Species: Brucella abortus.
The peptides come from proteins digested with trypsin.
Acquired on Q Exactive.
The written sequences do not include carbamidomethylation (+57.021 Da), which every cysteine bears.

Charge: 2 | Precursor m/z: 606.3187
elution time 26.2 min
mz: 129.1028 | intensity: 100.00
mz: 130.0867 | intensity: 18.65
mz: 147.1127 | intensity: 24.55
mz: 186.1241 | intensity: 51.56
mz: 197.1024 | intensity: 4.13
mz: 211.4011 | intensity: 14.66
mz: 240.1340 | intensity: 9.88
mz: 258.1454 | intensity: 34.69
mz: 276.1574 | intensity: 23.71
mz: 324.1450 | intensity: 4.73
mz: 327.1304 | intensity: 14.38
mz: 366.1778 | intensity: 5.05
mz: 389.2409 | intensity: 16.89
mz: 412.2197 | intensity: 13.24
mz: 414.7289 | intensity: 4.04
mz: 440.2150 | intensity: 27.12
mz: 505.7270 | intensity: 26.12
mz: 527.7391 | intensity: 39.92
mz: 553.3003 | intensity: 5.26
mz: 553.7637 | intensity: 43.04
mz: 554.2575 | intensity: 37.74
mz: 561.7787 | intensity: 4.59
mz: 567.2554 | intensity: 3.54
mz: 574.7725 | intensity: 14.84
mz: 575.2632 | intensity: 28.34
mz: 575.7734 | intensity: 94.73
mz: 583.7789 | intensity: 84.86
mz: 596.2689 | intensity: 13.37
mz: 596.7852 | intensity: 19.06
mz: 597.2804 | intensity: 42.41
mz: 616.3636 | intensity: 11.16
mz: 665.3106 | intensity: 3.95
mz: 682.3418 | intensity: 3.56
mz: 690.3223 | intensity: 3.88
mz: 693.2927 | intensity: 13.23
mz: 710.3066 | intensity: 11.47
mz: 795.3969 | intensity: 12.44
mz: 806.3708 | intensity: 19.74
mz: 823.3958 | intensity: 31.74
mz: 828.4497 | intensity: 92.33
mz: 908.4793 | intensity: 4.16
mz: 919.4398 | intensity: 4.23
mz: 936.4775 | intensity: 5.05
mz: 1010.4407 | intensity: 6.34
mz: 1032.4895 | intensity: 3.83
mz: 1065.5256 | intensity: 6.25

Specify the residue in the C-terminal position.
Lysine, written K.

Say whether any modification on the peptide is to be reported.
Yes, the peptide is modified: cyclisation to pyroglutamate on the N-terminus.

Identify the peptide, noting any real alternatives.
1. (-17.03)-QSGKPDNIIEK | very high, 99%

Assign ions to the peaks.
147.11 -> y1; 276.16 -> y2; 389.24 -> y3; 616.36 -> y5; 828.45 -> y7; 414.73 -> y7++; 596.27 -> b6; 710.31 -> b7; 823.40 -> b8; 936.48 -> b9; 1065.53 -> b10; 129.10 -> y1-H2O; 130.09 -> y1-NH3; 258.15 -> y2-H2O; 366.18 -> b4-H2O; 693.29 -> b7-NH3; 806.37 -> b8-NH3; 919.44 -> b9-NH3; 795.40 -> a8; 327.13 -> int(PDN); 440.22 -> int(PDNI); 553.30 -> int(PDNII); 682.34 -> int(PDNIIE)

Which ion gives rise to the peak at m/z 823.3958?
The peak at m/z 823.3958 is b8: the first 8 residues (QSGKPDNI), charge 1+.